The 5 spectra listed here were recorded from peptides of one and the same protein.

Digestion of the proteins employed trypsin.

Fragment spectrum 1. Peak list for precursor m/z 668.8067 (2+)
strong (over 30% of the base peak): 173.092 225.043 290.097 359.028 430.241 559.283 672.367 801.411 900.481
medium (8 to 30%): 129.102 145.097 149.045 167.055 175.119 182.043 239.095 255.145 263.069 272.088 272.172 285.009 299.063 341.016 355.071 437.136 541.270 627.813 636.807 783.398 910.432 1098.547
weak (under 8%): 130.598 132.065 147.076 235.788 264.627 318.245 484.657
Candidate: SSDM[+15.9949]VELESAPR, 0.99
Fragment assignments: 147.076 -> a2, 175.119 -> y1, 255.145 -> y2-NH3, 263.069 -> int(DM[+15.9949]), 272.088 -> b3-H2O, 272.172 -> y2, 290.097 -> b3, 430.241 -> y4, 437.136 -> b4, 541.270 -> y5-H2O, 559.283 -> y5, 636.807 -> parent-CH4SO++, 672.367 -> y6, 783.398 -> y7-H2O, 801.411 -> y7, 900.481 -> y8, 1098.547 -> y10-CH4SO

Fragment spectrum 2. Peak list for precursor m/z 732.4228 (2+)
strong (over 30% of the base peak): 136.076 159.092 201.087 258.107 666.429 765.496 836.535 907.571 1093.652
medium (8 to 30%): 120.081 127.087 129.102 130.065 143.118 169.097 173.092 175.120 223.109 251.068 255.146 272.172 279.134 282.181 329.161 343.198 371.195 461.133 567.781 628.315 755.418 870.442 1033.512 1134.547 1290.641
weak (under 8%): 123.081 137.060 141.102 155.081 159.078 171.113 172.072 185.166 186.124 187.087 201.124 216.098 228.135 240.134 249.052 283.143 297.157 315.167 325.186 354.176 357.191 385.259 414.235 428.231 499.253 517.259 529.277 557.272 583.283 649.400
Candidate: AEGLWAAVPALLPR, 0.99
Fragment assignments: 141.102 -> int(PA-CO), 143.118 -> int(GL-CO), 159.092 -> imm W, 169.097 -> int(PA), 171.113 -> int(GL), 173.092 -> a2, 175.120 -> y1, 201.087 -> b2, 255.146 -> y2-NH3, 258.107 -> b3, 272.172 -> y2, 282.181 -> int(PAL), 329.161 -> int(WAA), 343.198 -> a4, 357.191 -> int(GLW), 371.195 -> b4, 385.259 -> y3, 428.231 -> int(GLWA), 529.277 -> a5, 557.272 -> b5, 628.315 -> b6, 649.400 -> y6-NH3, 666.429 -> y6, 765.496 -> y7, 836.535 -> y8, 907.571 -> y9, 1093.652 -> y10

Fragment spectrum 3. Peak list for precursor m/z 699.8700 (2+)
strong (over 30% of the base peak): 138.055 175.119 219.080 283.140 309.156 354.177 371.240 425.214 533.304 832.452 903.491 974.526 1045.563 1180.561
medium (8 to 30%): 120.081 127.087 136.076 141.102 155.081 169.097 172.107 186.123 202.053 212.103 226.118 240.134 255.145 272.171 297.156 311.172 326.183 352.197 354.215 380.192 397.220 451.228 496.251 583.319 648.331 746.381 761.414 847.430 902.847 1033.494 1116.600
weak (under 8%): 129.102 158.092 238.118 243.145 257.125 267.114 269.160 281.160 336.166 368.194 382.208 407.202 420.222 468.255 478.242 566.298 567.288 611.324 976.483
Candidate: AGGPAAAAAIDGTLSR, 0.98
Fragment assignments: 127.087 -> int(GP-CO), 141.102 -> int(PA-CO), 155.081 -> int(GP), 158.092 -> a3, 169.097 -> int(PA), 175.119 -> y1, 212.103 -> int(GGP), 226.118 -> int(GPA), 240.134 -> int(PAA), 255.145 -> a4, 283.140 -> b4, 297.156 -> int(GPAA), 311.172 -> int(PAAA), 326.183 -> a5, 336.166 -> b5-H2O, 354.177 -> b5, 382.208 -> int(PAAAA), 397.220 -> a6, 407.202 -> b6-H2O, 425.214 -> b6, 468.255 -> a7, 478.242 -> b7-H2O, 496.251 -> b7, 533.304 -> y5, 567.288 -> b8, 648.331 -> y6, 761.414 -> y7, 832.452 -> y8, 903.491 -> y9, 974.526 -> y10, 1045.563 -> y11, 1116.600 -> y12
Another precursor seems to contribute: AM[+15.9949]FGETYPDPVR (2+, m/z 699.82): 219.080 -> b2, 371.240 -> y3, 583.319 -> y5, 746.381 -> y6, 847.430 -> y7, 1033.494 -> y9, 1180.561 -> y10

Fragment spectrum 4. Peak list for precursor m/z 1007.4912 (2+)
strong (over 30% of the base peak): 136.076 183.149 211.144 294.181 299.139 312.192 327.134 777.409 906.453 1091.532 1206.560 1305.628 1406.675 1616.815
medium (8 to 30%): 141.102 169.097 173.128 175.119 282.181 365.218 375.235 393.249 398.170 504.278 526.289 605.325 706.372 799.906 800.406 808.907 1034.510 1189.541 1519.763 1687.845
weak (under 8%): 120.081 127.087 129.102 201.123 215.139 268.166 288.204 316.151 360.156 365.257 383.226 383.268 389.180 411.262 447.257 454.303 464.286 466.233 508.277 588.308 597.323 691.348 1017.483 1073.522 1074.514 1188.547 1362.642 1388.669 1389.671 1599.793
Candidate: YYAPLTVDGQEATTESLR, 0.99
Fragment assignments: 136.076 -> imm Y, 141.102 -> int(AP-CO), 169.097 -> int(AP), 173.128 -> int(TV-CO), 175.119 -> y1, 183.149 -> int(PL-CO), 201.123 -> int(TV), 211.144 -> int(PL), 215.139 -> int(LT), 282.181 -> int(APL), 288.204 -> y2, 294.181 -> int(PLT-H2O), 299.139 -> a2, 312.192 -> int(PLT), 316.151 -> int(TVD), 327.134 -> b2, 375.235 -> y3, 383.226 -> int(APLT), 398.170 -> b3, 411.262 -> int(PLTV), 504.278 -> y4, 526.289 -> int(PLTVD), 605.325 -> y5, 691.348 -> b6-H2O, 706.372 -> y6, 777.409 -> y7, 799.906 -> y15-H2O++, 800.406 -> y15-H2O++ M+1, 808.907 -> y15++, 906.453 -> y8, 1017.483 -> y9-NH3, 1034.510 -> y9, 1073.522 -> y10-H2O, 1074.514 -> y10-NH3, 1091.532 -> y10, 1188.547 -> y11-H2O, 1189.541 -> y11-NH3, 1206.560 -> y11, 1305.628 -> y12, 1388.669 -> y13-H2O, 1389.671 -> y13-H2O M+1, 1406.675 -> y13, 1519.763 -> y14, 1599.793 -> y15-NH3, 1616.815 -> y15, 1687.845 -> y16

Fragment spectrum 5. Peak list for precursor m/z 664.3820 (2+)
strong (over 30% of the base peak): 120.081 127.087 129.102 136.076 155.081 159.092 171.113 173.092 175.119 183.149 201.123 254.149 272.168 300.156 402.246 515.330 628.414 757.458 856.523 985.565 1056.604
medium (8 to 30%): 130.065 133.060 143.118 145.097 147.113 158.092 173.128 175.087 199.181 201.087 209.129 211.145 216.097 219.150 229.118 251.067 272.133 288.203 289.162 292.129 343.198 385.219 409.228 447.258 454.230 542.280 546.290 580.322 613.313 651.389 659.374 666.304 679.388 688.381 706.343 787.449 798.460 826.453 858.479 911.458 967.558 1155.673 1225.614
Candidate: ATVAEVELLLNR, 0.99
Fragment assignments: 143.118 -> int(VA-CO), 145.097 -> a2, 155.081 -> b2-H2O, 158.092 -> y1-NH3, 171.113 -> int(VA), 173.092 -> b2, 173.128 -> int(TV-CO), 175.119 -> y1, 201.087 -> int(AE), 201.123 -> int(TV), 229.118 -> int(EV), 254.149 -> b3-H2O, 272.133 -> y2-NH3, 289.162 -> y2, 300.156 -> int(VAE), 343.198 -> b4, 385.219 -> y3-NH3, 402.246 -> y3, 454.230 -> b5-H2O, 515.330 -> y4, 628.414 -> y5, 757.458 -> y6, 856.523 -> y7, 967.558 -> y8-H2O, 985.565 -> y8, 1056.604 -> y9, 1155.673 -> y10

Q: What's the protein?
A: Uncharacterized protein (PTSG_02659, F2U2Y1, Salpingoeca rosetta).